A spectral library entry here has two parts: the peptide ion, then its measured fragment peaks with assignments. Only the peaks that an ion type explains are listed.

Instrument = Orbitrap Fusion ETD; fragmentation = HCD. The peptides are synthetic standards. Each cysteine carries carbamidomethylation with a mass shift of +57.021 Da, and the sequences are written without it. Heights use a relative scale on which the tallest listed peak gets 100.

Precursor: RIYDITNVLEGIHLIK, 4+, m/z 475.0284
110.071;9 "imm(H)"|129.102;10 "y1-H2O"|130.086;6 "y1-NH3"|136.075;7 "imm(Y)"|147.112;12 "y1"|185.164;8 "int. VL-CO"|186.123;23 "int. NV-CO"|197.128;3 "int. IT-H2O"|
213.159;3 "int. VL"|214.118;10 "int. NV"|215.139;9 "int. IT"|216.098;14 "int. TN"|217.133;10 "b3++"|251.149;3 "int. IH"|260.196;3 "y2"|270.191;6 "b2"|
315.166;3 "int. TNV"|340.725;3 "y6++"|372.704;5 "b6-H2O++"|373.282;3 "y3"|381.711;4 "b6++"|396.241;10 "y7-H2O++"|405.252;2 "y7++"|421.255;3 "int. GIHL"|
433.256;8 "b3"|437.212;3 "int. EGIH"|461.790;16 "y8++"|470.774;3 "p-NH3++++"|510.340;9 "y4"|511.335;5 "y4 isotope"|548.282;100 "b4"|568.343;2 "y10++"|
661.364;38 "b5"|680.447;22 "y6"|744.407;3 "b6-H2O"|762.410;6 "b6"|791.479;6 "y7-H2O"|809.485;28 "y7"|876.460;13 "b7"|922.571;24 "y8"
Match confidence: secure, 99%